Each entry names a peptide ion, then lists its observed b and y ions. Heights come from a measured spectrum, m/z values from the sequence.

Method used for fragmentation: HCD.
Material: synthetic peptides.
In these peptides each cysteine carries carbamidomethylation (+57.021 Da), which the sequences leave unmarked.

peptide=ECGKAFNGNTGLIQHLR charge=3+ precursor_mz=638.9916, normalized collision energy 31
175.119 26 y1
213.135 3 y3++
277.164 3 y4++
288.203 20 y2
290.081 17 b2
333.706 25 y5++
390.248 13 y6++
418.759 12 y7++
425.262 39 y3
469.283 21 y8++
540.232 3 b10++
546.234 5 b5
553.320 98 y4
554.815 9 y10++
568.743 10 b11++
611.836 10 y11++
666.405 100 y5
685.370 5 y12++
693.302 4 b6
720.889 19 y13++
779.489 31 y6
813.447 40 y15++
836.510 84 y7
937.558 28 y8
978.410 4 b9
1051.601 5 y9
1108.622 4 y10
1136.479 8 b11
1249.563 3 b12

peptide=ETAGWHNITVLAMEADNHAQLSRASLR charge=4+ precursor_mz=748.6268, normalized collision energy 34
175.119 48 y1
231.098 8 b2
268.168 14 y7+++
288.203 5 y2
302.135 22 b3
418.234 4 y11+++
446.272 5 y4
455.214 4 b8++
501.296 15 y9++
505.738 5 b9++
523.269 6 y14+++
555.272 9 b10++
566.950 5 y15+++
569.826 16 y10++
590.629 4 y16+++
626.847 100 y11++
682.294 11 b6
684.361 29 y12++
719.879 58 y13++
784.400 63 y14++
796.337 14 b7
849.921 49 y15++
878.450 23 y23+++
885.439 53 y16++
909.421 15 b8
941.981 23 y17++
991.515 5 y18++
1010.469 23 b9
1042.039 6 y19++
1109.537 18 b10
1222.621 8 b11
1293.659 10 b12

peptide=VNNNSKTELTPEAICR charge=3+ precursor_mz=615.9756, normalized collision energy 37
175.119 10 y1
214.119 10 b2
328.162 1 b3
335.150 6 y2
373.187 34 y6++
448.234 8 y3
519.271 43 y4
529.237 2 b5
648.313 34 y5
745.366 100 y6
758.379 4 b7
846.414 13 y7
887.422 8 b8
959.498 7 y8
1088.541 5 y9
1189.588 9 y10

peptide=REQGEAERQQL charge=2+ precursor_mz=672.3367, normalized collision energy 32
260.160 15 y2
286.151 24 b2
414.210 22 b3
478.731 74 b8++
542.760 66 b9++
544.320 61 y4
600.274 95 b5
606.789 66 b10++
671.311 51 b6
744.400 61 y6
800.353 100 b7
930.464 33 y8
956.454 19 b8
1058.522 44 y9
1187.565 42 y10

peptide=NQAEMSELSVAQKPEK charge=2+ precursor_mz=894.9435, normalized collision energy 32
243.109 100 b2
314.146 55 b3
373.208 62 y3
443.188 50 b4
501.303 24 y4
574.229 12 b5
700.399 26 y6
886.499 46 y8
999.583 26 y9
1128.626 15 y10
1215.658 44 y11
1346.698 38 y12
1475.741 20 y13
1546.778 16 y14

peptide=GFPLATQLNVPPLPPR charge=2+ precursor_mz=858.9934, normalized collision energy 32
175.119 11 y1
205.097 2 b2
272.172 3 y2
302.150 12 b3
369.224 60 y3
415.234 2 b4
482.309 1 y4
486.271 6 b5
579.361 5 y5
587.319 3 b6
676.414 100 y6
715.377 2 b7
756.948 7 y14++
775.482 11 y7
828.461 6 b8
889.525 25 y8
942.504 2 b9
1002.609 23 y9
1041.573 6 b10
1130.668 15 y10
1231.716 29 y11
1302.753 22 y12
1348.762 3 b13
1415.837 5 y13
1512.890 4 y14

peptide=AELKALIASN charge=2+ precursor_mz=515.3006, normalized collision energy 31
133.061 100 y1
201.087 24 b2
220.093 75 y2
291.130 17 y3
314.171 6 b3
370.239 2 b7++
404.214 4 y4
405.758 2 b8++
442.266 4 b4
449.274 1 b9++
513.303 13 b5
626.387 31 b6
716.430 6 y7
739.471 30 b7
810.508 23 b8
829.514 10 y8
897.540 10 b9

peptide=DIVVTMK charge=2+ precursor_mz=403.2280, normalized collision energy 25
147.113 5 y1
229.118 24 b2
278.153 9 y2
289.173 1 y5++
328.187 3 b3
379.201 20 y3
478.269 25 y4
577.338 100 y5

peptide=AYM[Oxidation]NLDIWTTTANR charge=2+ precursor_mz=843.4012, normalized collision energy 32
175.119 12 y1
235.108 10 b2
289.162 8 y2
360.199 11 y3
382.143 16 b3
461.247 20 y4
496.186 11 b4
562.294 28 y5
609.270 14 b5
663.342 50 y6
724.297 8 b6
726.351 3 y12++
837.381 4 b7
849.421 100 y7
962.505 45 y8
1077.532 84 y9
1190.616 16 y10
1304.659 32 y11
1451.695 2 y12

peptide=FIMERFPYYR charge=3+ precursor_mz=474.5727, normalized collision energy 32
175.119 12 y1
261.160 4 b2
299.653 1 y4++
338.182 2 y2
451.238 8 y6++
501.246 2 y3
515.759 7 y7++
581.279 100 y8++
598.298 7 y4
637.821 27 y9++
677.344 1 b5
745.367 3 y5

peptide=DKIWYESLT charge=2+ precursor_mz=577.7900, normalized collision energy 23
120.066 100 y1
233.150 26 y2
244.129 24 b2
320.182 18 y3
357.213 27 b3
418.203 4 b6++
449.224 23 y4
461.719 26 b7++
518.261 10 b8++
543.293 63 b4
612.288 40 y5
706.356 34 b5
798.367 14 y6
835.398 38 b6
911.451 7 y7
922.430 71 b7
1035.515 98 b8